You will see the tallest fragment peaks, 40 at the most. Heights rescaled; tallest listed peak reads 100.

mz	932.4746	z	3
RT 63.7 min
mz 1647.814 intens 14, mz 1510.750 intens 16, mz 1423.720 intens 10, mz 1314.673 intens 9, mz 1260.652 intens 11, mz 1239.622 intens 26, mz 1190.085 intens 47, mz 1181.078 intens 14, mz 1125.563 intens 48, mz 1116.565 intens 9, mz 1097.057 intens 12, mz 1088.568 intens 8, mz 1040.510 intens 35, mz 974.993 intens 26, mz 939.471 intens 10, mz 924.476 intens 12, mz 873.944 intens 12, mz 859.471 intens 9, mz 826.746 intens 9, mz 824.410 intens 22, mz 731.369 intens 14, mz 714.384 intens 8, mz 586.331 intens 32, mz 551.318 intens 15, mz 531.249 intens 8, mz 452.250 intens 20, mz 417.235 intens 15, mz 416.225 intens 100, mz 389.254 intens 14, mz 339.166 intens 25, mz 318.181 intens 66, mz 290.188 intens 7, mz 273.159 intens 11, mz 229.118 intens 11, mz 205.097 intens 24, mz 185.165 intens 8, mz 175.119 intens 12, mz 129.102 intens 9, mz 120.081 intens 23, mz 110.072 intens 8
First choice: FGIVEGLMTTVHSYTATQKTVDGPSR
Confidence in the match: 0.99
Modified residues: none; Elemental formula: C122H195N33O40S; Bonds covered: 18 of 25; Organism: Homo sapiens; Order taken from the database: F1-G2, T15-A16, T17-Q18, T20-V21, G23-S25
Identified fragments: 416.225 = y4, 318.181 = b3, 1125.563 = y21^2, 1190.085 = y22^2, 1040.510 = y19^2, 1239.622 = y23^2, 974.993 = y18^2, 205.097 = b2, 120.081 = imm F, 824.410 = y15^2, 1510.750 = y14, 1647.814 = y15, 731.369 = y7, 1181.078 = y22-H2O^2, 175.119 = y1, 873.944 = y16^2, 1097.057 = y20^2, 1260.652 = y12, 229.118 = int VE, 1423.720 = y13, 826.746 = y23^3, 1116.565 = y21-H2O^2, 859.471 = y8, 110.072 = imm H, 1088.568 = y10, 531.249 = y5, 290.188 = a3

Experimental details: Organism(s): Homo sapiens. Conditions of this sample: material: ejaculated spermatozoa. Proteins were subjected to digestion with trypsin. MS/MS fragmentation: HCD.